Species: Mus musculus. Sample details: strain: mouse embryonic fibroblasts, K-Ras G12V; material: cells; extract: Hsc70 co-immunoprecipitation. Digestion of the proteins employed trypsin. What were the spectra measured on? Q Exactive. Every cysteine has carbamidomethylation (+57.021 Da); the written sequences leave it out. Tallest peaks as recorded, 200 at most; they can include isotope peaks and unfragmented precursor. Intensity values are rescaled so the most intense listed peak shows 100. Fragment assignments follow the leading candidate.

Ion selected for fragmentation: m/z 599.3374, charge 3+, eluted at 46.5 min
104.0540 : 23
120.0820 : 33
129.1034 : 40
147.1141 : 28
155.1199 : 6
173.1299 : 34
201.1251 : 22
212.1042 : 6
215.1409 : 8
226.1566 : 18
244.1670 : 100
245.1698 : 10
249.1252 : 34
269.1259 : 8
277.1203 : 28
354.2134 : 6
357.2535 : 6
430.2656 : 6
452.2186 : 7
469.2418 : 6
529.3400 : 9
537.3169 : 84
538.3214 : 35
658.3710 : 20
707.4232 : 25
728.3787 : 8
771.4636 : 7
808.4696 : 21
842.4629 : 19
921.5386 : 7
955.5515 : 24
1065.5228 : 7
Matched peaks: 147.1141: y1; 244.1670: y2; 430.2656: y4; 529.3400: y5; 658.3710: y6; 771.4636: y7; 955.5515: y9; 201.1251: b2; 469.2418: b5; 129.1034: y1-H2O; 226.1566: y2-H2O; 452.2186: b5-NH3; 173.1299: a2; 212.1042: int PN; 269.1259: int GPN; 104.0540: immonium M; 245.1698: y2 iso1
Best match: LSGPNLKMPSLEVSVPK 0.99
Mods: none | Chemical formula: C80H138N20O24S | Share of listed intensity explained: 53% | Backbone bonds with an ion: 9 of 16 | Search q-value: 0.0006 | From protein: AHNAK nucleoprotein (Ahnak, E9Q616) | Residues: 4677-4693 | Species: Mus musculus | Neutral mass: 1794.990 Da